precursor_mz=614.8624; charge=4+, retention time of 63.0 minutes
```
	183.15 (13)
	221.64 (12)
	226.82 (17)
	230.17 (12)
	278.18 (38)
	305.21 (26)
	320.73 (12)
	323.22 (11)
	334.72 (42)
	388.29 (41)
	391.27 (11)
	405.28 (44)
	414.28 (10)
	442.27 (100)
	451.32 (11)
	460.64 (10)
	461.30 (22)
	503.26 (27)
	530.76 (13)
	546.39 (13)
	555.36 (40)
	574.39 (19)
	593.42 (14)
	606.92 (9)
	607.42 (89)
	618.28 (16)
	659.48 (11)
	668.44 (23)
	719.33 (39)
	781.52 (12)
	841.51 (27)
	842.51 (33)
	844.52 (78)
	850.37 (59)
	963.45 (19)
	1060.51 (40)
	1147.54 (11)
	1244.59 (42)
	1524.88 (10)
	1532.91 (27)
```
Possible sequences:
1) [+304.2071]-HILLK[+304.2071]PSPIMTDQQAR 90%
Modified residues: a TMTpro tag on the N-terminus and a TMTpro tag on K5 | Molecular formula: C97[13C]14H188N26[15N]4O29S | Calculated monoisotopic mass: 2455.4230 Da | Error: -1.0 ppm | Neutral mass: 2455.420 Da | Order not fixed by the main ion series: P6-R16
Fragment matches: 442.27 b1; 221.64 b1(2+); 555.36 b2; 278.18 b2(2+); 668.44 b3; 334.72 b3(2+); 781.52 b4; 391.27 b4(2+); 607.42 b5(2+); 405.28 b5(3+); 414.28 a1; 659.48 LLK[+304.2071] internal; 305.21 intact tag

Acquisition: Proteins were proteolysed with trypsin. Instrument: Orbitrap Fusion Lumos.